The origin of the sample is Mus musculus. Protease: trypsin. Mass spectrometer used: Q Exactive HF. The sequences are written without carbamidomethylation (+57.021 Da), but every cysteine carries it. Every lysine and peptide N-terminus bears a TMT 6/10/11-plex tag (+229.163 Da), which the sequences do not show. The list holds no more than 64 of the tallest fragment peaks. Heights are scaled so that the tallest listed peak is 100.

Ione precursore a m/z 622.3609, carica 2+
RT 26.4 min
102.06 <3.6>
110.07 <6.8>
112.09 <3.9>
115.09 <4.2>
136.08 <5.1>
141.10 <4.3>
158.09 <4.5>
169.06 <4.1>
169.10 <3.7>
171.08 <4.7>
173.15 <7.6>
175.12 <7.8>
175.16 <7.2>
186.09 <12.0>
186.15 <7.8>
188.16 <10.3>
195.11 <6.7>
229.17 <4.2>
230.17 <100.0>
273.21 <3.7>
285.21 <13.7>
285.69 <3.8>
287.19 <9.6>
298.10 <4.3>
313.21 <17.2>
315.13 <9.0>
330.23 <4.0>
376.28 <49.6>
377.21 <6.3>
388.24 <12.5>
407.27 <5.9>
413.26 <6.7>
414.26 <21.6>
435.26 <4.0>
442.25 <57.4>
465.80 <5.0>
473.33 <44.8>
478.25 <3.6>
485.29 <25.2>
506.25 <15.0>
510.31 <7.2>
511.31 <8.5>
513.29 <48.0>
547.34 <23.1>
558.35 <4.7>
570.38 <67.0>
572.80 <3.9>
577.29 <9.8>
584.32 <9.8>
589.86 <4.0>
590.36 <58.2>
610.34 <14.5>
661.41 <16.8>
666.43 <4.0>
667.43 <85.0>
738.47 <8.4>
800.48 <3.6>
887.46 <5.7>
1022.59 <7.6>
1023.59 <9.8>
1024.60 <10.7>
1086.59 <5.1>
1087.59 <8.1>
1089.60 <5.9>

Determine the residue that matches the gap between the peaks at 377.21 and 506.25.
A difference of 129.04 is observed; it matches glutamate (E), residue mass 129.04.

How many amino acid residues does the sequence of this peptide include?
7 amino acid residues.

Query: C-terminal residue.
K, lysine.

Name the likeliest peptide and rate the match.
- M[Oxidation]EAPPPK	almost certain, 99%

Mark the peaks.
102.06 is immonium E, 230.17 is tag ion, 376.28 is y1, 377.21 is b1, 442.25 is b2-CH4SO, 473.33 is y2, 478.25 is a2, 506.25 is b2, 513.29 is b3-CH4SO, 570.38 is y3, 577.29 is b3, 590.36 is precursor-CH4SO^2+, 610.34 is b4-CH4SO, 667.43 is y4, 738.47 is y5

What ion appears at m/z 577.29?
At m/z 577.29 the ion is b3, which denotes the first 3 residues (MEA), charge 1+.

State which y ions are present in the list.
y1, y2, y3, y4 and y5.

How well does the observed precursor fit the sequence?
The theoretical value, m/z 622.3597, yields a relative error of +2.0 ppm.